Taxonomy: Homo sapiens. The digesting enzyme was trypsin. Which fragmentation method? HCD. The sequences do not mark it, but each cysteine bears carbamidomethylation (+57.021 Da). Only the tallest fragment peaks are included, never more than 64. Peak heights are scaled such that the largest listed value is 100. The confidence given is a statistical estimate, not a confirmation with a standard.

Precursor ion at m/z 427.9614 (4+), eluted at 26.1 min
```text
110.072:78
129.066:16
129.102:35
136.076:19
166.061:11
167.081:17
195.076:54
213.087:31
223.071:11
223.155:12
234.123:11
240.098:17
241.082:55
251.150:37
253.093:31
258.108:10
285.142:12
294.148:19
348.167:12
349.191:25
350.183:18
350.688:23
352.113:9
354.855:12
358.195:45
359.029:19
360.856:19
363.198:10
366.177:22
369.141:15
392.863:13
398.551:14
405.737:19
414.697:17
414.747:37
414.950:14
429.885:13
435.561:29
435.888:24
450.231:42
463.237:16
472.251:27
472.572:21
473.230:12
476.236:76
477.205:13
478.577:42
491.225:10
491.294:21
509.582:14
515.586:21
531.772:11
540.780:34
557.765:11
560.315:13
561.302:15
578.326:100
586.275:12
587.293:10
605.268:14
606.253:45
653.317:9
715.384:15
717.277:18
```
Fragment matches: 491.29 = y4, 578.33 = y5, 715.38 = y6, 358.20 = y6^2, 472.25 = y8^2, 540.78 = y9^2, 360.86 = y9^3, 398.55 = y10^3, 129.10 = y1-H2O, 560.32 = y5-H2O, 561.30 = y5-NH3, 349.19 = y6-H2O^2, 531.77 = y9-H2O^2, 241.08 = b2-H2O, 369.14 = b3-H2O, 366.18 = internal LHD, 110.07 = imm(H)
Putative IDs:
#1 EEQELHDIHSTRSK | fairly high
PTMs: none
Chemical formula: C70H113N23O27
Monoisotopic mass: 1707.8176 Da
Explained intensity: 36%
Taxon: Homo sapiens
Measured neutral mass: 1707.816 Da
Order not shown by the fragments: E1-E4, D7-I8, T11-K14